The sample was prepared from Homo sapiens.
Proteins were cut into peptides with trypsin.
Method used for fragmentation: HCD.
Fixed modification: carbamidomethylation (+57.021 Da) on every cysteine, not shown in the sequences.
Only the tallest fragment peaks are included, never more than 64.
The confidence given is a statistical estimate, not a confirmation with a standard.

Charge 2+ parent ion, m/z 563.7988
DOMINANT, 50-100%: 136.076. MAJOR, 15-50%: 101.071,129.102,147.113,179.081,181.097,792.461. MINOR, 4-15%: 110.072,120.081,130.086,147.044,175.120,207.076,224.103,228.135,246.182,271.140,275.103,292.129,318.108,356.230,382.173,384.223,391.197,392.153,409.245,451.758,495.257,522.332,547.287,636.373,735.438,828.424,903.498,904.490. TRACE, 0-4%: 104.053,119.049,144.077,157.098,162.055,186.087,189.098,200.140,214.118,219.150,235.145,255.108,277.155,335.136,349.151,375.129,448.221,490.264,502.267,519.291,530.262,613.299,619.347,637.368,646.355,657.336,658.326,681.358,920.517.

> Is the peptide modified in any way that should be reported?
Yes, modified as follows: carbamylation on the N-terminus.

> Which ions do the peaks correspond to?
147.11 -> y1 +K, 246.18 -> y2 +V, 409.25 -> y3 +Y, 522.33 -> y4 +L, 636.37 -> y5 +N, 735.44 -> y6 +V, 792.46 -> y7 +G, 920.52 -> y8 +Q, 207.08 -> b1 +[Carbamyl]-Y, 335.14 -> b2 +Q, 392.15 -> b3 +G, 129.10 -> y1-H2O, 130.09 -> y1-NH3, 619.35 -> y5-NH3, 903.50 -> y8-NH3, 318.11 -> b2-NH3, 375.13 -> b3-NH3, 179.08 -> a1, 157.10 -> int GV, 186.09 -> int QG, 200.14 -> int NL-CO, 214.12 -> int VN, 228.14 -> int NL, 271.14 -> int GVN, 277.16 -> int LY, 384.22 -> int GVNL, 391.20 -> int NLY, 490.26 -> int VNLY, 101.07 -> Q immonium, 136.08 -> Y immonium

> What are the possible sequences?
[Carbamyl]-YQGVNLYVK
Reliability: firm, 99%
Not ruled out: none

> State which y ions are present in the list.
y1, y2, y3, y4, y5, y6, y7 and y8.